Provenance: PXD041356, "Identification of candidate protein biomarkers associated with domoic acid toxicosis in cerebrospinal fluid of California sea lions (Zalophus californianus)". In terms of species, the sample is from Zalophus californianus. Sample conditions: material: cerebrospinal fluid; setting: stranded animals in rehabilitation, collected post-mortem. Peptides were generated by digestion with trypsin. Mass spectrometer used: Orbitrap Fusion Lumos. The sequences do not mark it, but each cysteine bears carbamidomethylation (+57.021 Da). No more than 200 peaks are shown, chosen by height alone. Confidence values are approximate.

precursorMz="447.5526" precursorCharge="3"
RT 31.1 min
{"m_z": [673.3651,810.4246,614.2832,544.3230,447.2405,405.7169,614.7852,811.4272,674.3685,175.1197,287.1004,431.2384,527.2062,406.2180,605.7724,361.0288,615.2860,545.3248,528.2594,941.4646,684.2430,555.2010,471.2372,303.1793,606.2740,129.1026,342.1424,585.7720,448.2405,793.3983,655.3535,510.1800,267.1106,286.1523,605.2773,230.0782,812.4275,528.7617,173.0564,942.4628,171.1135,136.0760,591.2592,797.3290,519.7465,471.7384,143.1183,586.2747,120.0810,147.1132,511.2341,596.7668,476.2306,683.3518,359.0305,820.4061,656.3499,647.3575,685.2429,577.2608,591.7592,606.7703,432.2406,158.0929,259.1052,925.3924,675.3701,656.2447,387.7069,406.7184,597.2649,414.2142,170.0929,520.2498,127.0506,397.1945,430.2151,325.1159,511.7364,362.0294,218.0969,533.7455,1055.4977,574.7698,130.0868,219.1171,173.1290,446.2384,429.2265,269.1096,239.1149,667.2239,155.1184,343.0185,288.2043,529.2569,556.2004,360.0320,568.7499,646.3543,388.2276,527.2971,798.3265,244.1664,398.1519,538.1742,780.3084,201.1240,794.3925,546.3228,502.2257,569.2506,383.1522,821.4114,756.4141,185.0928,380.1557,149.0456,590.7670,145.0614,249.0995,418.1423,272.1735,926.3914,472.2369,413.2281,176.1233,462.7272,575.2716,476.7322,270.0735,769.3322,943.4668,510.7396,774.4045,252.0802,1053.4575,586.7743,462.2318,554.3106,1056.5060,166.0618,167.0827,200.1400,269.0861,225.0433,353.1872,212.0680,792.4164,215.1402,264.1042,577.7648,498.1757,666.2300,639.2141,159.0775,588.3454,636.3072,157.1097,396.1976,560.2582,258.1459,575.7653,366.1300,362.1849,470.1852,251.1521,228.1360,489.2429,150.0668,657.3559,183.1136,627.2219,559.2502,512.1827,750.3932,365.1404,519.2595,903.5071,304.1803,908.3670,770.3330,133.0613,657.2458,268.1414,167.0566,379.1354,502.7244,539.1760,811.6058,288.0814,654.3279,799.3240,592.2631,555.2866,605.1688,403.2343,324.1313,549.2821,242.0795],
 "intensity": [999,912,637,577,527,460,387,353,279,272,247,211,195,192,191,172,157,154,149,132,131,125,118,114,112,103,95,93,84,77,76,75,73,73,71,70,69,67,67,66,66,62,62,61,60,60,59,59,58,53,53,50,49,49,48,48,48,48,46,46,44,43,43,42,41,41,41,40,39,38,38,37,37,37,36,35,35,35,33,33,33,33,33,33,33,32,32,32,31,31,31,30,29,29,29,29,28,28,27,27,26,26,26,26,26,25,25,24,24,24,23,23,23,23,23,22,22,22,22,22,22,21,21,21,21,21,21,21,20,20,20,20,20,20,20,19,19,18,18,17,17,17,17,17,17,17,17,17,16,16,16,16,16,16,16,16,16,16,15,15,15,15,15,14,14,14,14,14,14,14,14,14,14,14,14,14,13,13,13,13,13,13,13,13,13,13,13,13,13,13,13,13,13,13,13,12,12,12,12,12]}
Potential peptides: {"IGDNMHELQQR": 0.99}
Modified residues: none
Chemical formula: C54H89N19O19S
Calculated mass: 1339.6303 Da
Precursor mass error: +4.2 ppm
Bond coverage: 10 of 10
Measured neutral mass: 1339.636 Da
Residues the ladder does not order: none
Marked peaks: [(143.12, "a2"), (145.06, "GD-28 internal"), (157.11, "y1-18"), (158.09, "y1-17"), (171.11, "b2"), (173.06, "GD internal"), (175.12, "y1"), (176.12, "y1+i"), (230.08, "DN internal"), (239.11, "HE-28 internal"), (249.10, "HE-18 internal"), (258.15, "a3"), (267.11, "HE internal"), (269.11, "MH internal"), (286.15, "y2-17"), (287.10, "GDN internal"), (303.18, "y2"), (304.18, "y2+i"), (383.15, "NMH internal"), (398.15, "MHE internal"), (405.72, "y6^2"), (406.22, "y6^2+i"), (406.72, "y6^2+2i"), (413.23, "y3-18"), (414.21, "y3-17"), (418.14, "GDNM internal"), (431.24, "y3"), (432.24, "y3+i"), (462.23, "y7-18^2"), (462.73, "y7-17^2"), (471.24, "y7^2"), (471.74, "y7^2+i"), (472.24, "y7^2+2i"), (498.18, "DNMH internal"), (510.74, "b9-18^2"), (511.23, "MHEL internal"), (527.30, "y4-17"), (528.26, "y8^2"), (528.76, "y8^2+i"), (544.32, "y4"), (545.32, "y4+i"), (574.77, "b10-18^2"), (575.27, "b10-18^2+i"), (577.26, "y9-17^2"), (577.76, "y9-17^2+i"), (585.77, "y9^2"), (586.27, "y9^2+i"), (586.77, "y9^2+2i"), (605.28, "y10-18^2"), (605.77, "y10-17^2"), (606.27, "y10-17^2+i"), (606.77, "y10-17^2+2i"), (614.28, "y10^2"), (614.79, "y10^2+i"), (615.29, "y10^2+2i"), (655.35, "y5-18"), (673.37, "y5"), (674.37, "y5+i"), (675.37, "y5+2i"), (769.33, "a7"), (770.33, "a7+i"), (780.31, "b7-17"), (792.42, "y6-18"), (793.40, "y6-17"), (797.33, "b7"), (798.33, "b7+i"), (799.32, "b7+2i"), (810.42, "y6"), (811.43, "y6+i"), (812.43, "y6+2i"), (941.46, "y7"), (942.46, "y7+i"), (943.47, "y7+2i")]